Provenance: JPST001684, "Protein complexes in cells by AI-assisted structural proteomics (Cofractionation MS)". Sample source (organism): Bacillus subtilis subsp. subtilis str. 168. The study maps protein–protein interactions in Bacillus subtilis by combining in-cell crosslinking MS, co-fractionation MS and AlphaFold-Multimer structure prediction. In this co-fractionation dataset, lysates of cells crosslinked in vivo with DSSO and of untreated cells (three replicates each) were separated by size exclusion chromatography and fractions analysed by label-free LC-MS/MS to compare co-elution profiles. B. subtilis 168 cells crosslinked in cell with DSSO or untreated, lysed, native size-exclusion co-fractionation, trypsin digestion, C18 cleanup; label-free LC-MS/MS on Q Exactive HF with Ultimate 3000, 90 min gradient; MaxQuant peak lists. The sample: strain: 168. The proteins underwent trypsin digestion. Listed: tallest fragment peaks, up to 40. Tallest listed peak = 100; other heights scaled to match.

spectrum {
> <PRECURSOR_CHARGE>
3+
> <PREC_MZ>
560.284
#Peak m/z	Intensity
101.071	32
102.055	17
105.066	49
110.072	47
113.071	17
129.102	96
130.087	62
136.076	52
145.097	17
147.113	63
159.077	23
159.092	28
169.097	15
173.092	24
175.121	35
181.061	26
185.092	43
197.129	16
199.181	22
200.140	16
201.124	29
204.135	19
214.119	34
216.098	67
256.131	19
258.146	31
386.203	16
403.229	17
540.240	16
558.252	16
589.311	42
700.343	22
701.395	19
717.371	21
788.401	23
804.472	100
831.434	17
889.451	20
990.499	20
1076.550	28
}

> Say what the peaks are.
y1 147.113; y3 403.229; y4 589.311; y5 717.371; y6 788.401; y7 889.451; y8 990.499; b2 216.098; y1-H2O 129.102; y1-NH3 130.087; y2-NH3 258.146; y3-NH3 386.203; y5-NH3 700.343; b6-H2O 558.252; imm. Q 101.071; imm. W 159.092

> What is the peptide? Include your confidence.
SQTTASITTAQWQQK
How sure: 0.99
Next best: none in contention

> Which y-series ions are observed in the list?
y1, y3, y4, y5, y6, y7 and y8.